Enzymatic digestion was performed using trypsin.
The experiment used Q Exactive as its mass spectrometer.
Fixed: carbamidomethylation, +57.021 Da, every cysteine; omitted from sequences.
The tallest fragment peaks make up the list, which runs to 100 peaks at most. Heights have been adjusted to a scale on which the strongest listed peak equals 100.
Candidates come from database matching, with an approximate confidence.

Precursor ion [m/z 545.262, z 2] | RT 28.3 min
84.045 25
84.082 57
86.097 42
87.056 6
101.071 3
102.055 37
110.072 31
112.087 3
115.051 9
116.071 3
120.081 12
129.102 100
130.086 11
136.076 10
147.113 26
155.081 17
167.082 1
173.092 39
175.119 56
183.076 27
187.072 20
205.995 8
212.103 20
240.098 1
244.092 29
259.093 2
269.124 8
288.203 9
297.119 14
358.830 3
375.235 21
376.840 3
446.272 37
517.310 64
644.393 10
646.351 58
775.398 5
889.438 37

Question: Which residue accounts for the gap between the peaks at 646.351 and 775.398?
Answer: The interval measures 129.047 and matches glutamate (E), residue mass 129.043.

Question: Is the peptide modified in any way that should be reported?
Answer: None.

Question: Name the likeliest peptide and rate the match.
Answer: EAGGEEAASLR (confidence 0.99)

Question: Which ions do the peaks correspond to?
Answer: 517.310 y5 | 646.351 y6 | 175.119 y1 | 86.097 imm(L/I) | 173.092 a2 | 889.438 y9 | 102.055 a1 | 446.272 y4 | 244.092 int GGE | 183.076 b2-H2O | 84.045 imm(E-H2O) | 375.235 y3 | 187.072 int GE | 297.119 b4-H2O | 115.051 int GG | 288.203 y2 | 87.056 int GG-CO | 775.398 y7 | 112.087 imm(R-NH3) | 259.093 int EE | 240.098 b3-H2O

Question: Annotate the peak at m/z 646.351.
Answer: For m/z 646.351, the assignment is y6: the last 6 residues (EAASLR), charge 1+.

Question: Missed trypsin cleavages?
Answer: It has none.

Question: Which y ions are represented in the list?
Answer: y1, y2, y3, y4, y5, y6, y7 and y9.